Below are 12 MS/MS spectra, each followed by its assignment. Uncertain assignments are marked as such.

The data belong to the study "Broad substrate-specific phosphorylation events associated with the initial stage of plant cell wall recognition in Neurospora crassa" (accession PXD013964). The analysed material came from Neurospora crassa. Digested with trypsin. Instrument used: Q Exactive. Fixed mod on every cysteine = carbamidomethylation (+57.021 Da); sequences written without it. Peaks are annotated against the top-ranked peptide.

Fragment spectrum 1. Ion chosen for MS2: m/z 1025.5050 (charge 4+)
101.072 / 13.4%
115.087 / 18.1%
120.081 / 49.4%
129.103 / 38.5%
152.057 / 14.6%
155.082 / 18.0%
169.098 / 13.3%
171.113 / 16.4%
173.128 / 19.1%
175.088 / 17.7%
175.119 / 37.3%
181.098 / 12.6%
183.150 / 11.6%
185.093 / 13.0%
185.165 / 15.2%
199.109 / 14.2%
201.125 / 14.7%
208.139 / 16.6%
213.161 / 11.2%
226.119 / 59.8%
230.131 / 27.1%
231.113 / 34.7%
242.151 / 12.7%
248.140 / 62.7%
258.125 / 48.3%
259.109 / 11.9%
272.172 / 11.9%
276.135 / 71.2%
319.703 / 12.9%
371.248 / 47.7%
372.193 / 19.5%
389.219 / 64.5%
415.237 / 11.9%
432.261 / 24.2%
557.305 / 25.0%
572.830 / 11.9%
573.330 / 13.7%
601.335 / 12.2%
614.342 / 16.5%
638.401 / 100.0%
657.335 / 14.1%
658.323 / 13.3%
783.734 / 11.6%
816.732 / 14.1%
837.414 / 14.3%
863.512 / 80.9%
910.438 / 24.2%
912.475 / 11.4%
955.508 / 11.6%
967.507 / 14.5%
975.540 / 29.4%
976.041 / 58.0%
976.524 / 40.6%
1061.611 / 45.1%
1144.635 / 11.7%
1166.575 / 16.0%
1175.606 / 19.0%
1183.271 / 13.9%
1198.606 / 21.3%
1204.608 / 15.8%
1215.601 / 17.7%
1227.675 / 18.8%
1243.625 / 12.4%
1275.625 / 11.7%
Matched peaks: {"175.119": "y1", "638.401": "y6", "319.703": "y6^2", "863.512": "y8", "432.261": "y8^2", "1061.611": "y10", "276.135": "b2", "389.219": "b3", "572.830": "y11-98^2", "258.125": "b2-18", "259.109": "b2-17", "372.193": "b3-17", "101.072": "a1", "248.140": "a2", "155.082": "internal PG", "169.098": "internal PA", "171.113": "internal AV", "173.128": "internal VT-28", "181.098": "internal PT-18", "199.109": "internal PT", "201.125": "internal VT", "226.119": "internal PQ", "120.081": "imm. F", "573.330": "y11-98^2 iso1"}
Leading candidate: QFLPESAAQTRPAGQQRPEDSAAM[Oxidation]AVTT[Phospho]PTPQPGLPVR via the M+2 peak (less likely, 35%); alternatively QFLPES[Phospho]AAQTRPAGQQRPEDSAAM[Oxidation]AVTTPTPQPGLPVR via the M+2 peak (less likely, 15%)

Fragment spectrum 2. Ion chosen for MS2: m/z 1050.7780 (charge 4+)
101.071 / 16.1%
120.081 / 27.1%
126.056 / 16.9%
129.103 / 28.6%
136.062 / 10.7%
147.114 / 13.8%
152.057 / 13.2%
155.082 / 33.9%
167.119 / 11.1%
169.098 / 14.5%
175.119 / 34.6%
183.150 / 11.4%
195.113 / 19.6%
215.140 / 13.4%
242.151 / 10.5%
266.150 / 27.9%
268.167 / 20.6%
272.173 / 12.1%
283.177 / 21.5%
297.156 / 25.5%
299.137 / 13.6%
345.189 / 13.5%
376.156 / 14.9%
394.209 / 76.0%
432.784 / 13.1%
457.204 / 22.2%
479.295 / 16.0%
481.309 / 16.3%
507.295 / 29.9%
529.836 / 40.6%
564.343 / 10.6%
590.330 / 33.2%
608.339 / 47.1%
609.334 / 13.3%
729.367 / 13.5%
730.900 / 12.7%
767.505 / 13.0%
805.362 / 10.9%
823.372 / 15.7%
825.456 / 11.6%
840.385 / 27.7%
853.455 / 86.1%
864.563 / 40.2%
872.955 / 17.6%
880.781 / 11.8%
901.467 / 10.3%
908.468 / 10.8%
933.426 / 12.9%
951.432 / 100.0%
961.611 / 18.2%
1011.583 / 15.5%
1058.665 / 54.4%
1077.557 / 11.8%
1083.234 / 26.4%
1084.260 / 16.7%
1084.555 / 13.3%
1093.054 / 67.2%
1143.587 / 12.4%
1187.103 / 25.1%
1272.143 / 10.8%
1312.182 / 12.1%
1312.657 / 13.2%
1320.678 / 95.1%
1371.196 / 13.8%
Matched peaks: {"175.119": "y1", "1077.557": "y10", "872.955": "y16^2", "908.468": "y17^2", "1093.054": "y21^2", "1143.587": "y22^2", "1187.103": "y23^2", "1272.143": "y25^2", "1320.678": "y26^2", "880.781": "y26^3", "1371.196": "y27^2", "1083.234": "y32^3", "345.189": "b3", "823.372": "b7", "951.432": "b8", "729.367": "b13^2", "1084.555": "b21^2", "1312.182": "y26-17^2", "805.362": "b7-18", "853.455": "b8-98", "933.426": "b8-18", "730.900": "b14-98^2", "155.082": "internal PG", "167.119": "internal PP-28", "169.098": "internal PA", "195.113": "internal PP", "215.140": "internal TL", "242.151": "internal LQ", "266.150": "internal PPA", "268.167": "internal PGL", "297.156": "internal PAQ", "394.209": "internal QPPA", "507.295": "internal PPAQL", "608.339": "internal PPAQLT", "101.071": "imm. Q", "120.081": "imm. F"}
Leading candidate: SRTPS[Phospho]TLQPPAQLTPGLSTPGNTAPERPTSGLGLESFAQR via the M+2 peak (more likely than not, 70%); alternatively SRTPST[Phospho]LQPPAQLTPGLSTPGNTAPERPTSGLGLESFAQR via the M+2 peak (less likely, 10%); alternatively SRT[Phospho]PSTLQPPAQLTPGLSTPGNTAPERPTSGLGLESFAQR via the M+2 peak (less likely, 5%)

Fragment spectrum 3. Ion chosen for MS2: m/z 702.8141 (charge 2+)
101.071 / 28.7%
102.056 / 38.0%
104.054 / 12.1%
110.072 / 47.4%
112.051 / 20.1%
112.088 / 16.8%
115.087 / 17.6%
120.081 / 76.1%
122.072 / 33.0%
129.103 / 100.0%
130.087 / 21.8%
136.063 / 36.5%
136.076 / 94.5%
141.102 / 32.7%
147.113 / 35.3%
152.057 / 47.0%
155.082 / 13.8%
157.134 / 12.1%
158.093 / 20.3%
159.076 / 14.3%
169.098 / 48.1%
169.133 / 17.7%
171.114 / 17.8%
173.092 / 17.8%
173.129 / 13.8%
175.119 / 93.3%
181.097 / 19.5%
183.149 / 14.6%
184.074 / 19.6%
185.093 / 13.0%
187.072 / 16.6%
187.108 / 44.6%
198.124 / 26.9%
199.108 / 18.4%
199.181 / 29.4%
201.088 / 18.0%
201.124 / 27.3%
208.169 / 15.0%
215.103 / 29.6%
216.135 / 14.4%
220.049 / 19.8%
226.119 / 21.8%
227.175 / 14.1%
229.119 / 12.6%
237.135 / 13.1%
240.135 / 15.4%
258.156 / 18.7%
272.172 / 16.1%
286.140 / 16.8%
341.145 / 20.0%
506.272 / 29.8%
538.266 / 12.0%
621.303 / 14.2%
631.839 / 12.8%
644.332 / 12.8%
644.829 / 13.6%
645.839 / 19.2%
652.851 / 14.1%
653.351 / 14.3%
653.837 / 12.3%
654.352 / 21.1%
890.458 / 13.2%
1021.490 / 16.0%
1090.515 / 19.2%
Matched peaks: {"175.119": "y1", "890.458": "y8", "1021.490": "y9", "216.135": "b2", "158.093": "y1-17", "1090.515": "y10-98", "198.124": "b2-18", "199.108": "b2-17", "102.056": "imm. E", "104.054": "imm. M", "112.088": "imm. R-17"}
Leading candidate: KSS[Phospho]MAESLLSDR via the M+1 peak (more likely than not, 65%)

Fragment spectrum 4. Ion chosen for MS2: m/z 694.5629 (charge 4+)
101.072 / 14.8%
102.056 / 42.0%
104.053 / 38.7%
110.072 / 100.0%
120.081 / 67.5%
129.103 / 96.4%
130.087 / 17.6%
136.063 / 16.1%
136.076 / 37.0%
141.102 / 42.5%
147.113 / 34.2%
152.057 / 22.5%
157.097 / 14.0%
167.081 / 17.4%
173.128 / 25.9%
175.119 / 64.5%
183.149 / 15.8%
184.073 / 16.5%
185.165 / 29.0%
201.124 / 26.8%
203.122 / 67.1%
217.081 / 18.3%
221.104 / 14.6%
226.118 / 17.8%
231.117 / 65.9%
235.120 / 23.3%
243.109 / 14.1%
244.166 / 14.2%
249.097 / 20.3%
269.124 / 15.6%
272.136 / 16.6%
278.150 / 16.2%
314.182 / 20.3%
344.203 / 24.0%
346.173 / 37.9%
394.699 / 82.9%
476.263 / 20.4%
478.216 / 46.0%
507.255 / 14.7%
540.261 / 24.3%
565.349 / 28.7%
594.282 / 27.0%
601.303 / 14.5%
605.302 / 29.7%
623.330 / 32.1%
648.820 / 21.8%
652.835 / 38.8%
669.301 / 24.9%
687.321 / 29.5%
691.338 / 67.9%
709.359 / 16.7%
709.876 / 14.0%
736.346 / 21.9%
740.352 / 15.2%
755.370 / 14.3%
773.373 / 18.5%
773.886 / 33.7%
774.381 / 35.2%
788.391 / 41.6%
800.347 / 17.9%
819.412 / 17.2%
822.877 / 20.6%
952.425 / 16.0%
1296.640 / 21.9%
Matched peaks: {"175.119": "y1", "540.261": "y4", "669.301": "y5", "800.347": "y6", "822.877": "b15^2", "476.263": "y4-64", "605.302": "y5-64", "736.346": "y6-64", "952.425": "y8-64", "269.124": "b3-98", "709.359": "b14-98^2", "773.886": "b15-98^2", "101.072": "imm. Q", "102.056": "imm. E", "104.053": "imm. M", "110.072": "imm. H", "120.081": "imm. F", "774.381": "b15-98^2 iso1"}
Leading candidate: AQS[Phospho]LAGHRPSSTELEISEMEAM[Oxidation]FR via the M+2 peak (about even, 55%); alternatively AQSLAGHRPS[Phospho]STELEISEMEAM[Oxidation]FR via the M+2 peak (less likely, 15%); alternatively AQSLAGHRPSS[Phospho]TELEISEMEAM[Oxidation]FR via the M+2 peak (less likely, 10%); alternatively AQSLAGHRPSST[Phospho]ELEISEMEAM[Oxidation]FR via the M+2 peak (less likely, 10%)

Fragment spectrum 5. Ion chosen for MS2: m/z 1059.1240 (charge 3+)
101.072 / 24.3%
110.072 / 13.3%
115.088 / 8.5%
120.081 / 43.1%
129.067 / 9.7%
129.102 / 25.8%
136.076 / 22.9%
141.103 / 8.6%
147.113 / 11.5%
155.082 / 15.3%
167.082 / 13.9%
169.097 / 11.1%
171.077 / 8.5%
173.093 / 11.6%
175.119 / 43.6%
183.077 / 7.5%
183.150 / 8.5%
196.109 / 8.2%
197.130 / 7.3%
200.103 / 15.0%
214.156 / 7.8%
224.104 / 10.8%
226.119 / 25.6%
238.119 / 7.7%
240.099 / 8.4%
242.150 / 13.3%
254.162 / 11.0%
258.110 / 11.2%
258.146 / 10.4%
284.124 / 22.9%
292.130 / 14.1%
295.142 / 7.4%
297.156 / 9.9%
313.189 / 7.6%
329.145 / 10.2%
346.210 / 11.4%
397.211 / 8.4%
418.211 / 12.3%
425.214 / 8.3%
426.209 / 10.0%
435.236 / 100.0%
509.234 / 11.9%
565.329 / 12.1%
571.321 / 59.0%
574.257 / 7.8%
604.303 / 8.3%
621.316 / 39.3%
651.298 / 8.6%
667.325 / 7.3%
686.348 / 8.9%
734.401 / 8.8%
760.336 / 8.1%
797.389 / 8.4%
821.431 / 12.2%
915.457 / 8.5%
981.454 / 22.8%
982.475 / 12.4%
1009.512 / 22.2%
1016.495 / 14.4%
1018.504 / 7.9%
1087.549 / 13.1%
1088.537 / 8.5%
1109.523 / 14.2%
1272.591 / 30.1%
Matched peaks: {"175.119": "y1", "435.236": "y3", "621.316": "y4", "734.401": "y5", "821.431": "y6", "981.454": "y7", "1109.523": "y8", "1272.591": "y9", "418.211": "y3-17", "171.077": "b2-98", "329.145": "internal QEA", "101.072": "imm. Q", "110.072": "imm. H", "136.076": "imm. Y"}
Leading candidate: TS[Phospho]PATEDLHQEATAEQ[Deamidated]IYQCSLWPYR (less likely, 35%); alternatively TS[Phospho]PATEDLHQ[Deamidated]EATAEQIYQCSLWPYR (less likely, 30%); alternatively TS[Phospho]PATEDLHQEATAEQIYQCSLWPYR via the M+1 peak (less likely, 15%)

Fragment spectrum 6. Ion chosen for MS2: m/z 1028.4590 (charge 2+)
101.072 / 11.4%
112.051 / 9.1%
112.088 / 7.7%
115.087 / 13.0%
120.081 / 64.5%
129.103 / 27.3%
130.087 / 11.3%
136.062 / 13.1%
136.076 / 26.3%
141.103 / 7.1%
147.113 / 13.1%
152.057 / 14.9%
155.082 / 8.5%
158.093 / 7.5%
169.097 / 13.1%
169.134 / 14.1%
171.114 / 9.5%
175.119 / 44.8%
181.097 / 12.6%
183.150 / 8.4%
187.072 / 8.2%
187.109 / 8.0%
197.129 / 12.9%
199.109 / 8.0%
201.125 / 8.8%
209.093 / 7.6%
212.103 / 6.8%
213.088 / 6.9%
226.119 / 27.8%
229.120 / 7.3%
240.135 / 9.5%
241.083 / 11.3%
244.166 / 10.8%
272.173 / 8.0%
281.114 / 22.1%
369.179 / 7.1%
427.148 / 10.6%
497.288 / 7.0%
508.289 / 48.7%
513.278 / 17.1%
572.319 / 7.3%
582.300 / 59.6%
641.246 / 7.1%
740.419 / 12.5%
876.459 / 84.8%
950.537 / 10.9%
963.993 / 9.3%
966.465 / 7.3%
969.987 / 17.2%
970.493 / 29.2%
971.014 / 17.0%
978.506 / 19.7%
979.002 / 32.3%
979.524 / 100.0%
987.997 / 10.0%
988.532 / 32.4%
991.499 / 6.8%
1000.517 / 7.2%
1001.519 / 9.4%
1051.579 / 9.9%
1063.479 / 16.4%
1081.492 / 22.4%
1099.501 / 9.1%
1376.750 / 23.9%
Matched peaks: {"175.119": "y1", "508.289": "y4", "876.459": "y8", "582.300": "b6", "158.093": "y1-17", "966.465": "b10-98", "1081.492": "b11-98", "226.119": "internal AGP", "369.179": "internal DPGV", "112.088": "imm. R-17", "136.076": "imm. Y"}
Leading candidate: EAAGPRS[Phospho]SLDDPGVDIGYR via the M+1 peak (about even, 50%); alternatively EAAGPRSS[Phospho]LDDPGVDIGYR via the M+1 peak (about even, 40%)

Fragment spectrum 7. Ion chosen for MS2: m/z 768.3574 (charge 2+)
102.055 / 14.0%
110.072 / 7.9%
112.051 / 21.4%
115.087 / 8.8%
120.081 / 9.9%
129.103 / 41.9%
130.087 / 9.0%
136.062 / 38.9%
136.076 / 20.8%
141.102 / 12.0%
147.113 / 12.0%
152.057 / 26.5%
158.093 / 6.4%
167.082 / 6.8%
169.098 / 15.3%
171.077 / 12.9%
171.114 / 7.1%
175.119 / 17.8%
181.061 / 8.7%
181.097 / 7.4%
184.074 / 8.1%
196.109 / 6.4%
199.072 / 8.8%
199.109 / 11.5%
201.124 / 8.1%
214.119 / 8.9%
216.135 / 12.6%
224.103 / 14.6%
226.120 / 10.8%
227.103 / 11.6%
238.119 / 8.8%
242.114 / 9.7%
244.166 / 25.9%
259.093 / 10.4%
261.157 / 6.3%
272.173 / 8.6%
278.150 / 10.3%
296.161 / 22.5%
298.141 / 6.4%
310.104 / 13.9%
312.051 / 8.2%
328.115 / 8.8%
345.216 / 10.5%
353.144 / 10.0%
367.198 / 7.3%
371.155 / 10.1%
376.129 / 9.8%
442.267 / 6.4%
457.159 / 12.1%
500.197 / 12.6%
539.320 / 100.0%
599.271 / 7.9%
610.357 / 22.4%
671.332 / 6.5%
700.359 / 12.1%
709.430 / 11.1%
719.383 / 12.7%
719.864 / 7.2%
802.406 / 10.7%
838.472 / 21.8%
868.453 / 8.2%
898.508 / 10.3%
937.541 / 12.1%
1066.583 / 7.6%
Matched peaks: {"147.113": "y1", "244.166": "y2", "345.216": "y3", "442.267": "y4", "539.320": "y5", "610.357": "y6", "709.430": "y7", "838.472": "y8", "937.541": "y9", "1066.583": "y10", "129.103": "y1-18", "130.087": "y1-17", "242.114": "b3-98", "371.155": "b4-98", "500.197": "b5-98", "599.271": "b6-98", "278.150": "internal PPT-18", "296.161": "internal PPT", "367.198": "internal APPT", "102.055": "imm. E"}
Leading candidate: AST[Phospho]EEVEVAPPTPK via the M+1 peak (about even, 50%); alternatively AS[Phospho]TEEVEVAPPTPK via the M+1 peak (about even, 50%)

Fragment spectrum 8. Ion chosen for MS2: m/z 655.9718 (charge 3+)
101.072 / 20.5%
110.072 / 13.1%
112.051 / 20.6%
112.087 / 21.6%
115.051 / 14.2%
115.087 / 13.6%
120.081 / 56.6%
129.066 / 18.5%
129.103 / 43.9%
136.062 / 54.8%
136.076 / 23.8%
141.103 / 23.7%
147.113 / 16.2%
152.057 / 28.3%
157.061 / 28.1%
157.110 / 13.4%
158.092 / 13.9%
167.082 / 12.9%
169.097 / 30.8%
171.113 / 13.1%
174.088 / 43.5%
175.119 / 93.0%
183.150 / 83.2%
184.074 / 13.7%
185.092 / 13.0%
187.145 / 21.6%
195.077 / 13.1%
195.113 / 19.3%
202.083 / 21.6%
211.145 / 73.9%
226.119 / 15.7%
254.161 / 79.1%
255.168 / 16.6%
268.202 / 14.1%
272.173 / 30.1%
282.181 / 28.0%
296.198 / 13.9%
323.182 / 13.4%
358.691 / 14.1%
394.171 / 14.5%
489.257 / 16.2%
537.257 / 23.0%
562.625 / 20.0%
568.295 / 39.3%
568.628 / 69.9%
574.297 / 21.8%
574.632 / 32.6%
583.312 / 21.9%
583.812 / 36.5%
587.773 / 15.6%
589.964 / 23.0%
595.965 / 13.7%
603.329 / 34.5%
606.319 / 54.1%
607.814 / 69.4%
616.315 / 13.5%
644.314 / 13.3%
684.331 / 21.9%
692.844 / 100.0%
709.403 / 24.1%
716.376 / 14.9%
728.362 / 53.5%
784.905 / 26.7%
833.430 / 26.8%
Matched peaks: {"175.119": "y1", "716.376": "y6", "358.691": "y6^2", "202.083": "b2", "157.110": "y1-18", "158.092": "y1-17", "537.257": "y9-98^2", "587.773": "y10-98^2", "644.314": "y11-98^2", "692.844": "y12-98^2", "728.362": "y13-98^2", "784.905": "y14-98^2", "833.430": "y15-98^2", "184.074": "b2-18", "174.088": "a2", "282.181": "internal PLA", "101.072": "imm. Q", "112.087": "imm. R-17"}
Leading candidate: NSPLAPLTCQS[Phospho]PNSSRR via the M+1 peak (highly likely, 90%); alternatively NSPLAPLT[Phospho]CQSPNSSRR via the M+1 peak (less likely, 5%)

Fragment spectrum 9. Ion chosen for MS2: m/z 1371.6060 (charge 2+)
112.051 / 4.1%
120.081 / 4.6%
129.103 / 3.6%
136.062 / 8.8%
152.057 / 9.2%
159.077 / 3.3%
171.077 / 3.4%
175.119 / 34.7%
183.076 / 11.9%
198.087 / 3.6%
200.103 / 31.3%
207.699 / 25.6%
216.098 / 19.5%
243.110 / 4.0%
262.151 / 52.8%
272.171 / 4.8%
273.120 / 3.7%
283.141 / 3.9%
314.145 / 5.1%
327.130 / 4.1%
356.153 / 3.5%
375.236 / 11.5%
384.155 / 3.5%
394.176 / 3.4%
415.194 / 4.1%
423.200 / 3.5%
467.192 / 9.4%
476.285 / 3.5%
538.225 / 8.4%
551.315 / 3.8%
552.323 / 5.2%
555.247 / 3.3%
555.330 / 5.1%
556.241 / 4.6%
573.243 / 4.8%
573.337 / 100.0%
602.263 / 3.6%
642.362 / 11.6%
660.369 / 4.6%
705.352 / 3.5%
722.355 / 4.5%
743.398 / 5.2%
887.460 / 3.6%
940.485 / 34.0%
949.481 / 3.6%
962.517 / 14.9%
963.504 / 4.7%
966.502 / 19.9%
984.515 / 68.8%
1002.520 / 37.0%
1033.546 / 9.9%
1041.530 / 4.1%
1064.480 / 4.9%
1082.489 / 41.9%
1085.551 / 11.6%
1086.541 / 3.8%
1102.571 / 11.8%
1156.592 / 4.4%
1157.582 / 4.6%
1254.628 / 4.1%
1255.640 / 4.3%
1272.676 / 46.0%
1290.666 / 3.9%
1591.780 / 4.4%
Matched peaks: {"175.119": "y1", "262.151": "y2", "375.236": "y3", "476.285": "y4", "573.337": "y5", "1082.489": "y10", "200.103": "b2", "314.145": "b3", "415.194": "b4", "555.330": "y5-18", "642.362": "y6-98", "743.398": "y7-98", "887.460": "y9-98", "984.515": "y10-98", "1064.480": "y10-18", "1085.551": "y11-98", "1156.592": "y12-98", "1591.780": "y17-98", "183.076": "b2-17", "555.247": "b6-18", "556.241": "b6-17", "159.077": "internal TG", "198.087": "internal NT-18", "216.098": "internal NT", "243.110": "internal QN", "273.120": "internal NTG", "120.081": "imm. F"}
Leading candidate: AQNTGTSTGSFGSGSFATPGSTS[Phospho]PTLSR via the M+1 peak (about even, 55%); alternatively AQNTGTSTGSFGSGSFATPGST[Phospho]SPTLSR via the M+1 peak (less likely, 25%); alternatively AQNTGTSTGSFGSGSFATPGS[Phospho]TSPTLSR via the M+1 peak (less likely, 20%)

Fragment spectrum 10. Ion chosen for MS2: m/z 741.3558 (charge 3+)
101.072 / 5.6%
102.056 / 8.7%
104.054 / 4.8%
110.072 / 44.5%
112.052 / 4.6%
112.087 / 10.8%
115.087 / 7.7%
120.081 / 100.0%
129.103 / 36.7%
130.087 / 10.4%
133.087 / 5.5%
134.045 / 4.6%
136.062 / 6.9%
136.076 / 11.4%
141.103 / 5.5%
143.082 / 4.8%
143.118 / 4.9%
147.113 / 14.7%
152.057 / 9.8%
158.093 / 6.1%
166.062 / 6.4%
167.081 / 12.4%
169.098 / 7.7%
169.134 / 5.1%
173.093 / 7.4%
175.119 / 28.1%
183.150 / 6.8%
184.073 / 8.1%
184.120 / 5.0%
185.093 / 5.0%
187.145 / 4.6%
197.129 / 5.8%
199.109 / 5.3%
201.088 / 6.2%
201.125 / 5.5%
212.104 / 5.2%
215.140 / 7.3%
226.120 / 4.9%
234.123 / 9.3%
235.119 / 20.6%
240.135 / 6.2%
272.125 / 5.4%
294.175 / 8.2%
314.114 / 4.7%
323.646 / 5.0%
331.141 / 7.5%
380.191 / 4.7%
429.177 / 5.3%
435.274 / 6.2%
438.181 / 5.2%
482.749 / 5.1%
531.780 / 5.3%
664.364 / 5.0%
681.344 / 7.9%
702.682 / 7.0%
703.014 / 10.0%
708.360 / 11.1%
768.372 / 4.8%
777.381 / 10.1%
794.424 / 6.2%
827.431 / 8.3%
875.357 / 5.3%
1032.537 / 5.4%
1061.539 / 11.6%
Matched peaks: none
Leading candidate: unidentified

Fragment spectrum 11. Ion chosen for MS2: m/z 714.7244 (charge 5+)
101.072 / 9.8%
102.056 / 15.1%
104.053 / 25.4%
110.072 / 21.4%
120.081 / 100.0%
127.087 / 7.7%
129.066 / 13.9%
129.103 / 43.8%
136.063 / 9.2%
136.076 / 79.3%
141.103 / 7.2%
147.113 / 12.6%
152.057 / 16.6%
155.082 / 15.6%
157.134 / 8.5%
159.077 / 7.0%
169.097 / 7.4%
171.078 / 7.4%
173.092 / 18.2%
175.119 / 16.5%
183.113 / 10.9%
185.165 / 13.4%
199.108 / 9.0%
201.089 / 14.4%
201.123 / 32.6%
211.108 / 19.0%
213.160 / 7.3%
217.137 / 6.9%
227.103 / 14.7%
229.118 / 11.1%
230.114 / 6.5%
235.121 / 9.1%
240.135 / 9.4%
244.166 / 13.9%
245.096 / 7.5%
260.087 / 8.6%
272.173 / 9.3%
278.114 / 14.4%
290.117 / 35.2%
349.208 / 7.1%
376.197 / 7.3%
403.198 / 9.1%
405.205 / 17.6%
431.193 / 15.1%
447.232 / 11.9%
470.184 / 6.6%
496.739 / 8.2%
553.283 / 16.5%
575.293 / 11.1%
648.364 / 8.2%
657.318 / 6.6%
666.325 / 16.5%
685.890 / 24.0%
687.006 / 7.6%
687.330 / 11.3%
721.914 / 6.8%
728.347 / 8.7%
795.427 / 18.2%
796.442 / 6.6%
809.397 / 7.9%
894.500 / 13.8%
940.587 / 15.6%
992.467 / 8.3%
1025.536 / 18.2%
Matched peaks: {"175.119": "y1", "376.197": "y4", "447.232": "y5", "575.293": "y6", "809.397": "y8", "405.205": "y8^2", "992.467": "y11-98", "496.739": "y11-98^2", "553.283": "y12-98^2", "666.325": "y14-98^2", "290.117": "b3-18", "101.072": "imm. Q", "102.056": "imm. E", "110.072": "imm. H", "136.076": "imm. Y"}
Leading candidate: GSYNYNTQAVNSLPHDHGLAPEIGGS[Phospho]PHQAGSGR via the M+1 peak (about even, 60%)

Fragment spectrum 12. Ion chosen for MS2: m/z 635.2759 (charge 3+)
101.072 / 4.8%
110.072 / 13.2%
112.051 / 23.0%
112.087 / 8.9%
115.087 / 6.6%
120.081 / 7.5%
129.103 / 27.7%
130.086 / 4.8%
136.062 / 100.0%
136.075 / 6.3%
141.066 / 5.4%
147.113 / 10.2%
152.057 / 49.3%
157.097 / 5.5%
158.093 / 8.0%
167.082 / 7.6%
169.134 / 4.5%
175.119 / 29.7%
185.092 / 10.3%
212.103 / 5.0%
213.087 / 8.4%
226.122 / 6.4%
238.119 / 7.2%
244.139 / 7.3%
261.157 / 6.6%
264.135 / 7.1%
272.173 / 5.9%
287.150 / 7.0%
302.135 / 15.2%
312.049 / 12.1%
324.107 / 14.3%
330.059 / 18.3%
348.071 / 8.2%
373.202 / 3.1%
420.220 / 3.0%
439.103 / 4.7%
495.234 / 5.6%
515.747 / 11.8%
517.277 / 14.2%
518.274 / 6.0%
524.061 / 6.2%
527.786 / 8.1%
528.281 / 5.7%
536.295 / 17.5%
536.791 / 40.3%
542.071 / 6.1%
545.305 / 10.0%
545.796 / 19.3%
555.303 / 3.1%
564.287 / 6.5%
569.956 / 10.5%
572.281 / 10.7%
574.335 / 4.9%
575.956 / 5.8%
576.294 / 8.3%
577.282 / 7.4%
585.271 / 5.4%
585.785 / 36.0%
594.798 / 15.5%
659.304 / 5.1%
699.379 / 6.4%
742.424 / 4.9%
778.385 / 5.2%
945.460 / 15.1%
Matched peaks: {"175.119": "y1", "238.119": "y4^2", "572.281": "y5", "659.304": "y6", "778.385": "b8", "158.093": "y1-17", "585.271": "y12-98^2", "287.150": "b2-17", "373.202": "b3-18", "101.072": "imm. Q", "112.087": "imm. R-17", "120.081": "imm. F"}
Leading candidate: RFSGSTAAS[Phospho]GNQSPNGER via the M+1 peak (about even, 50%); alternatively RFSGSTAASGNQS[Phospho]PNGER via the M+1 peak (less likely, 25%)